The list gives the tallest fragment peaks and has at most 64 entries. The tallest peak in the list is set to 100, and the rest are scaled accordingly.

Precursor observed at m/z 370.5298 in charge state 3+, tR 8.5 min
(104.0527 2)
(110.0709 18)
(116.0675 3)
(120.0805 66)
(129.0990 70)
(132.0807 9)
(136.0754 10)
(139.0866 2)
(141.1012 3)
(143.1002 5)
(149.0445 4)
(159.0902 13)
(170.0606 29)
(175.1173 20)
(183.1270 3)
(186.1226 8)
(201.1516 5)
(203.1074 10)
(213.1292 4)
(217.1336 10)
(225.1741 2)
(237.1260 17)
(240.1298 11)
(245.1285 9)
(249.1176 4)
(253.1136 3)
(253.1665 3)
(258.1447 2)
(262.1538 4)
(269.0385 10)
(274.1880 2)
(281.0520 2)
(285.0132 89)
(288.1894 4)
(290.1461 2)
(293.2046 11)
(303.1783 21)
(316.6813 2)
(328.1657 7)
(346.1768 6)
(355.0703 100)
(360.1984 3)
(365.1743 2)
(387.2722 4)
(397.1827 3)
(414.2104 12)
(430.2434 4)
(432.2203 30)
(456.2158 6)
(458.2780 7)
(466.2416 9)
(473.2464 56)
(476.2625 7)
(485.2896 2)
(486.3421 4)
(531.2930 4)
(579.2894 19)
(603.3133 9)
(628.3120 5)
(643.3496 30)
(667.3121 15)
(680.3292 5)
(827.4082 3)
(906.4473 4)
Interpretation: GKPFTFEQR - 99%
Modifications: none
Elemental formula: C51H76N14O14
Mass error: +0.9 ppm
Share of listed intensity explained: 25%
Bonds covered: 7 of 8
Order not shown by the fragments: G1-K2
Interpreted peaks:
(104.0527 2) unassigned
(110.0709 18) unassigned
(116.0675 3) unassigned
(120.0805 66) imm(F)
(129.0990 70) unassigned
(132.0807 9) unassigned
(136.0754 10) unassigned
(139.0866 2) unassigned
(141.1012 3) unassigned
(143.1002 5) unassigned
(149.0445 4) unassigned
(159.0902 13) unassigned
(170.0606 29) unassigned
(175.1173 20) y1
(183.1270 3) unassigned
(186.1226 8) b2
(201.1516 5) unassigned
(203.1074 10) unassigned
(213.1292 4) unassigned
(217.1336 10) unassigned
(225.1741 2) unassigned
(237.1260 17) unassigned
(240.1298 11) unassigned
(245.1285 9) unassigned
(249.1176 4) unassigned
(253.1136 3) unassigned
(253.1665 3) unassigned
(258.1447 2) unassigned
(262.1538 4) unassigned
(269.0385 10) unassigned
(274.1880 2) unassigned
(281.0520 2) unassigned
(285.0132 89) unassigned
(288.1894 4) unassigned
(290.1461 2) y4++
(293.2046 11) unassigned
(303.1783 21) y2
(316.6813 2) unassigned
(328.1657 7) PFT-H2O internal
(346.1768 6) PFT internal
(355.0703 100) unassigned
(360.1984 3) unassigned
(365.1743 2) unassigned
(387.2722 4) unassigned
(397.1827 3) unassigned
(414.2104 12) y6++
(430.2434 4) b4
(432.2203 30) y3
(456.2158 6) unassigned
(458.2780 7) unassigned
(466.2416 9) unassigned
(473.2464 56) unassigned
(476.2625 7) unassigned
(485.2896 2) unassigned
(486.3421 4) unassigned
(531.2930 4) b5
(579.2894 19) y4
(603.3133 9) unassigned
(628.3120 5) unassigned
(643.3496 30) unassigned
(667.3121 15) unassigned
(680.3292 5) y5
(827.4082 3) y6
(906.4473 4) y7-H2O

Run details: The peptides result from digestion with trypsin.